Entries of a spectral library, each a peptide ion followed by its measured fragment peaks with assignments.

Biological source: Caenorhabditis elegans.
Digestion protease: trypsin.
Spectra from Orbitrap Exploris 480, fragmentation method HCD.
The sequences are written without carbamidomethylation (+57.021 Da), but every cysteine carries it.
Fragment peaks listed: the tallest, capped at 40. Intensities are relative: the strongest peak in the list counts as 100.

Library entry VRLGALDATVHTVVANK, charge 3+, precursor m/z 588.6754
129.101  100.0 = y1-H2O
130.086  17.5 = y1-NH3
147.112  37.7 = y1
147.449  9.9
176.515  9.6
226.118  27.9
261.154  18.6 = y2
332.190  14.2 = y3
363.216  10.0 = b7++
375.716  21.0 = y7-H2O++
376.227  9.4
384.718  42.8 = y7++
385.225  16.7
431.257  20.4 = y4
440.255  24.4 = b9-H2O++
530.325  13.2 = y5
567.323  41.1 = b11++
576.996  12.8
582.676  18.8
583.003  37.8 = prec-NH3+++
595.836  14.3
608.840  41.1 = b12-H2O++
617.849  41.6 = b12++
631.378  36.5 = y6
658.372  34.4 = b13-H2O++
667.378  31.5 = b13++
668.876  10.4
716.912  35.4 = b14++
725.426  56.5 = b7
752.434  15.9 = b15++
768.427  46.9 = y7
796.463  16.9 = b8
809.952  14.0
879.502  23.7 = b9-H2O
897.514  36.7 = b9
898.531  15.3
968.578  30.8 = a10
978.540  9.4
996.570  52.4 = b10
1091.942  11.7
How sure: near certain